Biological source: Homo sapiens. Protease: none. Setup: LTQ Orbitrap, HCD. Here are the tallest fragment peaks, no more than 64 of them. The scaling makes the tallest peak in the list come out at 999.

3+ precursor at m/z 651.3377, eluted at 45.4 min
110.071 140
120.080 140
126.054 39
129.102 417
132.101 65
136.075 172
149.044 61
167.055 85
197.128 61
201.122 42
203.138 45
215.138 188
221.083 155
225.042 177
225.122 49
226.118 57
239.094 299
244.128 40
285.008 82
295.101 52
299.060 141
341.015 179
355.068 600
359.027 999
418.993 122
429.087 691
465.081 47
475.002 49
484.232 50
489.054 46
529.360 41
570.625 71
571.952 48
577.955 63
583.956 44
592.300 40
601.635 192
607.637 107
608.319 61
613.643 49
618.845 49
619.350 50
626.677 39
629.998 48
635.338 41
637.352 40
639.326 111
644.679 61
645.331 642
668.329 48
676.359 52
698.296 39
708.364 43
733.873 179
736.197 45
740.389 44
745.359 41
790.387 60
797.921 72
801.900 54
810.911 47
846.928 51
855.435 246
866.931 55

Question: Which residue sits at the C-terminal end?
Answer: Leucine or isoleucine (L/I)

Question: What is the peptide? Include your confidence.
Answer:
  ELDKDDESLRKYKEAL: firm

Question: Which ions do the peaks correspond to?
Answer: 645.331 (p-H2O^3); 855.435 (y14^2); 215.138 (a2); 733.873 (y12^2); 136.075 (imm Y); 797.921 (y13^2); 570.625 (y14^3); 132.101 (y1); 608.319 (y15^3); 801.900 (b13-H2O^2); 676.359 (y11^2); 846.928 (y14-NH3^2); 619.350 (y10^2 isotope); 225.122 (b2-H2O); 618.845 (y10^2); 810.911 (b13^2); 203.138 (y2); 698.296 (b6-H2O)